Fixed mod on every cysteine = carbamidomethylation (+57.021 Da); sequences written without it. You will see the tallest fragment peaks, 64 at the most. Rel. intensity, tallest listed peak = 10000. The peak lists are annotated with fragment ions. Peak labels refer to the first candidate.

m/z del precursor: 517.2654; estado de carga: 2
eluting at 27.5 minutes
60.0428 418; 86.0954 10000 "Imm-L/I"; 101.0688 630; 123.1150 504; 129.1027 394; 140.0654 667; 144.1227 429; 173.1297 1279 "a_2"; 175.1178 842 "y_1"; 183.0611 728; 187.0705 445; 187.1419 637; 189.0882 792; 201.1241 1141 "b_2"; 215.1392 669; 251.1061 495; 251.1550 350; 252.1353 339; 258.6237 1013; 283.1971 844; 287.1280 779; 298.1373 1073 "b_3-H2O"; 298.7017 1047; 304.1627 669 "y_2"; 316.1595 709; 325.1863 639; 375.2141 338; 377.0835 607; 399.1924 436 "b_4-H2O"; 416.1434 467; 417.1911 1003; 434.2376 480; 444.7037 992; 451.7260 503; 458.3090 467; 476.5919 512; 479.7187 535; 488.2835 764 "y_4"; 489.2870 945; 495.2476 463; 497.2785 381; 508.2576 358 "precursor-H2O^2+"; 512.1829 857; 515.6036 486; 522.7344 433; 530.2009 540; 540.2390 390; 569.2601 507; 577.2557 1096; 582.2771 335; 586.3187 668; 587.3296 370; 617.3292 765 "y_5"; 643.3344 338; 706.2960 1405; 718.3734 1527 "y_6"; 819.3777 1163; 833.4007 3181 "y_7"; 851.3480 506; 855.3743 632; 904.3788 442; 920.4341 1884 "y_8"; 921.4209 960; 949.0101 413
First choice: ISDTELAER, 99%
Modified residues: none | Elemental formula: C42H72N12O18 | Monoisotopic mass: 1032.5088 Da | Precursor error: +7.2 ppm | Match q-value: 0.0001 | Measured neutral mass: 1032.516 Da | Order taken from the database: L6-A7

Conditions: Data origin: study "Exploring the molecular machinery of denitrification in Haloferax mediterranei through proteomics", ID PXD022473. The material is from Haloferax mediterranei ATCC 33500. Conditions of this sample: strain: R-4 (ATCC 33500); material: membrane fraction (detergent micelles); genotype: wild type; treatment: anaerobic with 50 mM nitrate (denitrifying); time: 6 days anaerobic incubation; medium: 20% salt water with 0.5% yeast extract; extract: Triton X-100 solubilised membrane proteins; method: reversed-phase peptide LC, positive ESI QTOF, Auto MS/MS. The enzyme used for digestion was trypsin. Peptides were fragmented with CID.